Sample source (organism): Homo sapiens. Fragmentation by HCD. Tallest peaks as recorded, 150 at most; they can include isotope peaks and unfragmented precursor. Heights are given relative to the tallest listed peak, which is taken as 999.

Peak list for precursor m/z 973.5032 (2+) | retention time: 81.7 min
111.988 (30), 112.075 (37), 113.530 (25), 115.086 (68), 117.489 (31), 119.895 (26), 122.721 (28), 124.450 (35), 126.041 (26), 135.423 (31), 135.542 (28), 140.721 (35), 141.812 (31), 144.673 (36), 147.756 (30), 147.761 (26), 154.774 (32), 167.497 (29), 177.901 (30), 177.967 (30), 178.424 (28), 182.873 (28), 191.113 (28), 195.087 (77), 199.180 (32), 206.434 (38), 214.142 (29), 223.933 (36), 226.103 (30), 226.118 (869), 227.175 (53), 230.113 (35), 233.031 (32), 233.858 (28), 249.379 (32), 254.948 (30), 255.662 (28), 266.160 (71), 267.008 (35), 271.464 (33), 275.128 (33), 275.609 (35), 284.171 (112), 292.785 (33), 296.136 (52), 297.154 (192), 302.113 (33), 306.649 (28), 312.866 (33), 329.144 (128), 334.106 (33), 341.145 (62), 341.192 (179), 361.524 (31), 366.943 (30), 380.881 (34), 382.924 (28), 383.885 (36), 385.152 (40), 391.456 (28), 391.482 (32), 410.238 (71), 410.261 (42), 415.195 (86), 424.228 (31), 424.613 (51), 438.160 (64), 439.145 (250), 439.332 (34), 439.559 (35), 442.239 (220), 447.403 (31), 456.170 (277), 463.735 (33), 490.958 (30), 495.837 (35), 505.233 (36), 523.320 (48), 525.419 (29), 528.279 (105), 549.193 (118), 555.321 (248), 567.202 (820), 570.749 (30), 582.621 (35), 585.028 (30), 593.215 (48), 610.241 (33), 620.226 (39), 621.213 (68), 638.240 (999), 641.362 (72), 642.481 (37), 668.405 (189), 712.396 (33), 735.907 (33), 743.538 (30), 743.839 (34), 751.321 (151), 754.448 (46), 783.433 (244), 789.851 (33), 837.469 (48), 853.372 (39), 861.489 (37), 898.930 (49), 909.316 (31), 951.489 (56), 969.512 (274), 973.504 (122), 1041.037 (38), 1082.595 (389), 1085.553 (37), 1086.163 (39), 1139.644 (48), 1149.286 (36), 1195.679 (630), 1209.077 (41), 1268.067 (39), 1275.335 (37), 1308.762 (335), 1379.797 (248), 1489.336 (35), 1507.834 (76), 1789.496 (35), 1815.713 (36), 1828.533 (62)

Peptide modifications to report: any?
Yes. To be listed: cyclisation to pyroglutamate on the N-terminus.

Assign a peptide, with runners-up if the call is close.
[-17.0265]-QDDPQAIIIWDILTGHK
Posterior probability: 0.98

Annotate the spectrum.
284.17 is y2 | 341.19 is y3 | 442.24 is y4 | 555.32 is y5 | 668.41 is y6 | 783.43 is y7 | 969.51 is y8 | 1082.60 is y9 | 1195.68 is y10 | 1308.76 is y11 | 1379.80 is y12 | 439.15 is b4 | 567.20 is b5 | 638.24 is b6 | 751.32 is b7 | 266.16 is y2-H2O | 424.23 is y4-H2O | 549.19 is b5-H2O | 620.23 is b6-H2O | 621.21 is b6-NH3 | 610.24 is a6 | 973.50 is p(2+) | 195.09 is int GH | 199.18 is int II-CO | 226.12 is int PQ | 227.18 is int II | 296.14 is int TGH | 297.15 is int PQA | 302.11 is int WD | 341.15 is int DPQ | 410.24 is int PQAI | 415.20 is int IWD | 456.17 is int DDPQ | 523.32 is int PQAII | 528.28 is int IIWD

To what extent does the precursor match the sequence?
Computed m/z 973.5045, giving -1.4 ppm error.

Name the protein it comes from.
Eukaryotic translation initiation factor 3 subunit B (EIF3B, P55884), residues 398 to 414.

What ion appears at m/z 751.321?
m/z 751.321, ion b7, the first 7 residues (QDDPQAI), charge 1+.

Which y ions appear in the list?
y2, y3, y4, y5, y6, y7, y8, y9, y10, y11 and y12.